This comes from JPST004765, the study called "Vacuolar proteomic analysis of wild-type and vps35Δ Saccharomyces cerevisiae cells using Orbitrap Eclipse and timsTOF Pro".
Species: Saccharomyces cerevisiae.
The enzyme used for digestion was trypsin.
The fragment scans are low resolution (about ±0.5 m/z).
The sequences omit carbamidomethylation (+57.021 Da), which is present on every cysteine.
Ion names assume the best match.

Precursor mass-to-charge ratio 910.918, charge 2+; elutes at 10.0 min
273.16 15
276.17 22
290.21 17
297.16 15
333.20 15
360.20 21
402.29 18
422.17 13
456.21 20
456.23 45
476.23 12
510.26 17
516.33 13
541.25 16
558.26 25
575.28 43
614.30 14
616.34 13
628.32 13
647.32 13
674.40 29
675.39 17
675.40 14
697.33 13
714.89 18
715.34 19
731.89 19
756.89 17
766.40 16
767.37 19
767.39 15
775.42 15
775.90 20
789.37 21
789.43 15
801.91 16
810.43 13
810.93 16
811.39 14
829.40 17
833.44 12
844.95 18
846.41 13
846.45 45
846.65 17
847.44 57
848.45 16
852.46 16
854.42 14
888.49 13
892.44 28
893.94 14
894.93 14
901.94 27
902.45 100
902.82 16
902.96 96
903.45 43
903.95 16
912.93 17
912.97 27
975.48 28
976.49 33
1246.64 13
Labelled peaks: {"y3 +LNR": 402.29, "y4 +N": 516.33, "y6 +SA": 674.40, "y7 +D": 789.37, "y12": 1246.64, "y16²⁺": 810.43, "b3 +SNA": 273.16, "b4 +S": 360.20, "b6 +NT": 575.28, "b5-H2O": 456.23, "b6-NH3": 558.26, "b7-H2O": 614.30, "b8-H2O": 715.34, "b9-NH3 or y8-NH3": 829.40, "y8 or b9": 846.41, "y9 or b10": 975.48, "p-H2O²⁺": 901.94}
Ranked matches:
1) SNASNTGTLEGDSANLNR - 0.99
Mods: none
Formula: C70H117N25O32
Explained intensity: 26%
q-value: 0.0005
Taxon: Saccharomyces cerevisiae
Stretches of unproven order: S1-N2, N5-T6, G7-G11, S13-A14, L16-R18